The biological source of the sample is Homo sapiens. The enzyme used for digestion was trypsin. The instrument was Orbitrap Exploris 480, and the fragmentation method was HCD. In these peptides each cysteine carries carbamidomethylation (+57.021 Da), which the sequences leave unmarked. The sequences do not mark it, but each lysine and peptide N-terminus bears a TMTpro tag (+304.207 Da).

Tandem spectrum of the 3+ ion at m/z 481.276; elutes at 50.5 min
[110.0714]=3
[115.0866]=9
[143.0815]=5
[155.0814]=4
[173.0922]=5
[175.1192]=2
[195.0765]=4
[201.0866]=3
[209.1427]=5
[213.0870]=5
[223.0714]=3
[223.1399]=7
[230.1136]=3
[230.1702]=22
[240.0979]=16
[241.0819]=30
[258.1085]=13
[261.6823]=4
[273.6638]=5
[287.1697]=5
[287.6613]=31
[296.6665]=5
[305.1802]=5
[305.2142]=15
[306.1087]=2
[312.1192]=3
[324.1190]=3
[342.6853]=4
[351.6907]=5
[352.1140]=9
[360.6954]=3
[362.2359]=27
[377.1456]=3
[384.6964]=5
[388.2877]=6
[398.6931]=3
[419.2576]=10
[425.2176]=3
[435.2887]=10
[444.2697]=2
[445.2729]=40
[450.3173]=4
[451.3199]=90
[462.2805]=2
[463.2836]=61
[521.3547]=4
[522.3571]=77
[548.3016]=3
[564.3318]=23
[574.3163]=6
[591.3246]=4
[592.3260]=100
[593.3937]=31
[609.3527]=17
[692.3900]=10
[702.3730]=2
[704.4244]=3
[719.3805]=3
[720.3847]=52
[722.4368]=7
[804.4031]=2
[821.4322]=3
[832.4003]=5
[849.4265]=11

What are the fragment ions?
y1 at 451.3199, y2 at 522.3571, y2 2+ at 261.6823, y3 at 593.3937, y4 at 722.4368, b1 at 362.2359, b2 at 463.2836, b3 at 592.3260, b4 at 720.3847, b5 at 849.4265, y4-H2O at 704.4244, b2-H2O at 445.2729, b3-H2O at 574.3163, b4-H2O at 702.3730, b5-NH3 at 832.4003, a2 at 435.2887, a3 at 564.3318, a4 at 692.3900, a5 at 821.4322, internal AA-CO at 115.0866, internal AA at 143.0815, internal EA-CO at 173.0922, internal EA at 201.0866, internal EQ-CO at 230.1136, internal EQ-H2O at 240.0979, internal EQ at 258.1085, cleaved tag at 305.2142

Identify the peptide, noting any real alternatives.
GTEQEAAK [99%]

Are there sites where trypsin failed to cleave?
No, none.